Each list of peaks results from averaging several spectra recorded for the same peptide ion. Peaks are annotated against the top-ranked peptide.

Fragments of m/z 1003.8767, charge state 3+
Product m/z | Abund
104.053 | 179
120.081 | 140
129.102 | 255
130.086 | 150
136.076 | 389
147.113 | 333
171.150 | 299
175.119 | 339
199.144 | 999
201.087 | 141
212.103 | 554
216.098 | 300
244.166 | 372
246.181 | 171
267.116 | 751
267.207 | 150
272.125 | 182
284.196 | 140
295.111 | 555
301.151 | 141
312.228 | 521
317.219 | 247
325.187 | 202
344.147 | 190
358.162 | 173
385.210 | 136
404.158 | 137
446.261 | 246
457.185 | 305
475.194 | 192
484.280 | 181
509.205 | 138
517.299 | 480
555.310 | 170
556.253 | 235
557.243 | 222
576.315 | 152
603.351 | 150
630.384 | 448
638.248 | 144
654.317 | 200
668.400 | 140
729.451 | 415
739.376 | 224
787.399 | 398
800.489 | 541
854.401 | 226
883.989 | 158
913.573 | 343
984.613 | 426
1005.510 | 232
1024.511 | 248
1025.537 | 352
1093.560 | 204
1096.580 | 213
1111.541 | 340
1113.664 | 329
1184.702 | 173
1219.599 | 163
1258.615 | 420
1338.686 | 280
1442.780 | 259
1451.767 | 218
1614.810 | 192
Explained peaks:
| m/z | ion |
|---|---|
| 199.144 | b2 |
| 312.228 | b3 |
| 136.076 | imm. Y |
| 1025.537 | y9 |
| 175.119 | y1 |
| 171.150 | a2 |
| 1338.686 | y12 |
| 1451.767 | y13 |
| 1096.580 | y10 |
| 1093.560 | y20^2+ |
| 1614.810 | y14 |
| 484.280 | y4-18 |
| 603.351 | y5 |
| 301.151 | internal GSGV |
| 284.196 | internal ILG |
Candidates:
1. VVILGSGVVGVASAWYLNQAGHEVTVIDR (90%)
Modified residues: none
Molecular formula: C136H217N37O40
Matched intensity: 26%
Bond coverage: 10 of 28
Residues the ladder does not order: L4-V9, G10-W15, N18-Q19, G21-V24, T25-D28

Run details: Derived from Escherichia coli. The spectra were recorded with HCD fragmentation.